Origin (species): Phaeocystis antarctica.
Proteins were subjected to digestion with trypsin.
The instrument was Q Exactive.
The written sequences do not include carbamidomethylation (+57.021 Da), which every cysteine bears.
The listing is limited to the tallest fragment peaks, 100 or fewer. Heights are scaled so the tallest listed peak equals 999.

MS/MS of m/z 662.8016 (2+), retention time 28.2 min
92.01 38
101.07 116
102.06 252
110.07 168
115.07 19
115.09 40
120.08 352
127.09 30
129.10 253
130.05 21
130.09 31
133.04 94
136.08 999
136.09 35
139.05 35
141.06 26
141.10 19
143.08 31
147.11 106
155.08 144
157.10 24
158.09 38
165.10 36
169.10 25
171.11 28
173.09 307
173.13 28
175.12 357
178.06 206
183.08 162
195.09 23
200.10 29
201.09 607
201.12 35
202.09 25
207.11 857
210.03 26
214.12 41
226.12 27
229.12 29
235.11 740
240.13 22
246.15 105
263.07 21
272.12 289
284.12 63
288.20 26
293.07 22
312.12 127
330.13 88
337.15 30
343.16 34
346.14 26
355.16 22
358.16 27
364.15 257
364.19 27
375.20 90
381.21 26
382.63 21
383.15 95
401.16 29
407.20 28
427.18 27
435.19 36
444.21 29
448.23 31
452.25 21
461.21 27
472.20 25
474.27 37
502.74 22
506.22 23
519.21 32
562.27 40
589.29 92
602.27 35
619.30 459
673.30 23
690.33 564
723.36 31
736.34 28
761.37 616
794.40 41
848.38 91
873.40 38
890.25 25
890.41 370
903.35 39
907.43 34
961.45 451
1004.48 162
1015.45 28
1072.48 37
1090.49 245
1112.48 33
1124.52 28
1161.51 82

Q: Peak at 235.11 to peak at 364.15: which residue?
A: The peaks are 129.04 apart, matching glutamate (E) with residue mass 129.04.

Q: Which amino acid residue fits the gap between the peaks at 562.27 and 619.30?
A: The residue mass of glycine (G) is 57.02, which matches the gap of 57.03.

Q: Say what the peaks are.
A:
m/z 175.12: y1 +R
m/z 288.20: y2 +L
m/z 448.23: y3 +C
m/z 562.27: y4 +N
m/z 619.30: y5 +G
m/z 690.33: y6 +A
m/z 761.37: y7 +A
m/z 890.41: y8 +E
m/z 961.45: y9 +A
m/z 1090.49: y10 +E
m/z 235.11: b2 +YA
m/z 364.15: b3 +E
m/z 435.19: b4 +A
m/z 158.09: y1-NH3
m/z 602.27: y5-NH3
m/z 673.30: y6-NH3
m/z 1072.48: y10-H2O
m/z 346.14: b3-H2O
m/z 207.11: a2
m/z 115.09: int AA-CO
m/z 143.08: int AA
m/z 173.09: int AE-CO
m/z 183.08: int AE-H2O
m/z 200.10: int AAG
m/z 201.09: int AE
m/z 272.12: int AEA
m/z 312.12: int EAE-H2O
m/z 330.13: int EAE
m/z 343.16: int AEAA
m/z 102.06: Imm-E
m/z 133.04: Imm-C(cam)
m/z 136.08: Imm-Y

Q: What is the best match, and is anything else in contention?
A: YAEAEAAGNCLR
Confidence: 99%
Close rivals: -

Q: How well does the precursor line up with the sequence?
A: The theoretical m/z is 662.8012, which gives an error of +0.7 ppm.

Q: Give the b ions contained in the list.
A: b2, b3 and b4.

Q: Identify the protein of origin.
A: Homoserine dehydrogenase (PANT1444_LOCUS6601, A0A7S0EDE8), residues 340 to 351.